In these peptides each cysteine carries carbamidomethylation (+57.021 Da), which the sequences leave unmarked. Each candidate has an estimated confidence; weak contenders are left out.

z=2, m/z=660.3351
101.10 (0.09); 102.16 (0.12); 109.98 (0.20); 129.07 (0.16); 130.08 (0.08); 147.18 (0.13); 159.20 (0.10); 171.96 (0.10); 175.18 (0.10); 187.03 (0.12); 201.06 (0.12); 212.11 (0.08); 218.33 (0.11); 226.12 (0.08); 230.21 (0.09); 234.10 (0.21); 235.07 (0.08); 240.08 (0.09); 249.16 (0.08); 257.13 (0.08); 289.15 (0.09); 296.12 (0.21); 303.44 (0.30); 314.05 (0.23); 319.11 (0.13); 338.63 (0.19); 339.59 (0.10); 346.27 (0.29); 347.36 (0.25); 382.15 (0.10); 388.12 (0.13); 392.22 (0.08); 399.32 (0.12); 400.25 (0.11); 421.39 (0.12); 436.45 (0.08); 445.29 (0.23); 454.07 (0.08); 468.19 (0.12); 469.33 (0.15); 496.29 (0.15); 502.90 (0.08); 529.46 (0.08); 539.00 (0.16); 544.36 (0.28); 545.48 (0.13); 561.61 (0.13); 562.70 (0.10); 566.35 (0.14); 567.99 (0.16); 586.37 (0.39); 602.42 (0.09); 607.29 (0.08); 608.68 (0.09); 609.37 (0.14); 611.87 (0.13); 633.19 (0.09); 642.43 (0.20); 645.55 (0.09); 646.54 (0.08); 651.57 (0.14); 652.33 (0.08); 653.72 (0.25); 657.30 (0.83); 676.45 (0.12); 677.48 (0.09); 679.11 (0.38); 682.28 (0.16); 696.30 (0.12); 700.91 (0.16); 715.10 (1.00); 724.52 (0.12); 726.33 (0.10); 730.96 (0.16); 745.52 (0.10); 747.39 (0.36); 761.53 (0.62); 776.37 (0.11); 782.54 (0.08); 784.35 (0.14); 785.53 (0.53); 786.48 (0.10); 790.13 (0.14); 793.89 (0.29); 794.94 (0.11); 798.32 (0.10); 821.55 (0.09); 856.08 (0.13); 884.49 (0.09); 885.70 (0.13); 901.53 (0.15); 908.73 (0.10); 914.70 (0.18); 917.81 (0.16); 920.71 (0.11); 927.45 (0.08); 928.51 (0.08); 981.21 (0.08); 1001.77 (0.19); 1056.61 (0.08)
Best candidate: GNM(+15.99)SEGAIVVGAAK
ID confidence: 0.99
Chemical formula: C54H94N16O20S
Precursor error: +0.4 ppm
Share of listed intensity explained: 22%
Cleavages seen: 11 of 13
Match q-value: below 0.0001
Source protein: P-type sodium-transporting ATPase4 (TGME49_278660, S8EPT0)
Organism: Toxoplasma gondii
Measured neutral mass: 1318.656 Da
Residues the ladder does not order: G1-N2, G6-A7
Peak annotations: 147.18 y1+, 171.96 b2+, 218.33 y2+, 289.15 y3+, 319.11 b3+, 346.27 y4+, 388.12 b4-H2O+, 445.29 y5+, 544.36 y6+, 545.48 y6+ isotope, 651.57 precursor-H2O++, 657.30 y7+, 776.37 b8+, 785.53 y9+, 786.48 y9+ isotope, 914.70 y10+

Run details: Sampled organism(s): Toxoplasma gondii. Digestion of the proteins employed trypsin. Mass spectrometer: Orbitrap Eclipse. Low-resolution MS/MS; allow 0.5 m/z on fragment masses.